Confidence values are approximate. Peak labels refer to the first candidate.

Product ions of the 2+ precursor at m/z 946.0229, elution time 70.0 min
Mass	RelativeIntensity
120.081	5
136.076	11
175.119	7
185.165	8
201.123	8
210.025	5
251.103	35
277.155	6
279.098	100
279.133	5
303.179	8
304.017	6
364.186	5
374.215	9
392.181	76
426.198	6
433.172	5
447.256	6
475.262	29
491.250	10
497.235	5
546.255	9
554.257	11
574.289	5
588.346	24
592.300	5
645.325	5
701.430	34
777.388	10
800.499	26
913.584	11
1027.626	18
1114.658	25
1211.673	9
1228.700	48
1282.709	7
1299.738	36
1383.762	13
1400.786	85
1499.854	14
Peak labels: 175.119 is y(1) +R, 303.179 is y(3) +GA, 374.215 is y(4) +A, 475.262 is y(5) +T, 588.346 is y(6) +I, 701.430 is y(7) +I, 800.499 is y(8) +V, 913.584 is y(9) +L, 1027.626 is y(10) +N, 1114.658 is y(11) +S, 1228.700 is y(12) +N, 1299.738 is y(13) +A, 1400.786 is y(14) +T, 1499.854 is y(15) +V, 279.098 is b(2) +DY, 392.181 is b(3) +L, 491.250 is b(4) +V, 592.300 is b(5) +T, 1211.673 is y(12)-17, 1282.709 is y(13)-17, 1383.762 is y(14)-17, 574.289 is b(5)-18, 645.325 is b(6)-18, 251.103 is a(2), 364.186 is a(3), 201.123 is int. VT, 277.155 is int. YL, 136.076 is Y immonium
Proposed peptide: DYLVTANSNLVIITAGAR (99%)
Formula: C83H139N23O27; Error: +5.4 ppm; Intensity explained: 89%; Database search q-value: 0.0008; Organism: Homo sapiens; Observed mass: 1890.031 Da

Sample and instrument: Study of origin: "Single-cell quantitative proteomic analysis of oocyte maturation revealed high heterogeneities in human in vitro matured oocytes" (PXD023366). Species of origin: Homo sapiens. Sample conditions: material: oocyte (single cell); time: metaphase II; treatment: in vivo maturation. Digested with trypsin. Fragmentation was carried out by HCD, with Q Exactive HF as the instrument.